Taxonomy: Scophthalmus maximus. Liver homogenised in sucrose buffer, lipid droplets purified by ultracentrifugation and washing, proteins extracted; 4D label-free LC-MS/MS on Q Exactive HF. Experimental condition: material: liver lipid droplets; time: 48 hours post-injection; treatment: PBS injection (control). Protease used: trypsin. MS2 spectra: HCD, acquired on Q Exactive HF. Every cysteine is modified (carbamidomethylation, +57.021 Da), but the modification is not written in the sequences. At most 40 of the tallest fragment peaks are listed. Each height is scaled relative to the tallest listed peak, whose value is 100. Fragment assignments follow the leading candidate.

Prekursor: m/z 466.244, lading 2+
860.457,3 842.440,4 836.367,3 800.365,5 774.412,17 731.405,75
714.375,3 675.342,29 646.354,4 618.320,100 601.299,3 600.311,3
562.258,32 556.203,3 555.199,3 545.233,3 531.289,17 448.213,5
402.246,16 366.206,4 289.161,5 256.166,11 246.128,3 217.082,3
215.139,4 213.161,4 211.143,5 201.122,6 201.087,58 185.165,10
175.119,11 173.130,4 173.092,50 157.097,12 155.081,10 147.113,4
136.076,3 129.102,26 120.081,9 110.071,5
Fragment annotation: 175.119 y1 +R, 289.161 y2 +N, 402.246 y3 +L, 531.289 y4 +E, 618.320 y5 +S, 731.405 y6 +I, 366.206 y6(2+), 201.087 b2 +AE, 600.311 y5-H2O, 601.299 y5-NH3, 714.375 y6-NH3, 842.440 y7-H2O, 173.092 a2, 173.130 internal-IS-CO, 201.122 internal-IS, 217.082 internal-SE
Proposed peptide: AEISELNR
ID confidence: 0.99
Explained intensity: 63%; Backbone bonds with an ion: 6 of 7; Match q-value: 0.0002
Another precursor seems to contribute: GVVINTGDR, 2+, precursor 465.75. Ions: 157.097 b2, 256.166 b3, 448.213 y4, 562.258 y5, 675.342 y6, 774.412 y7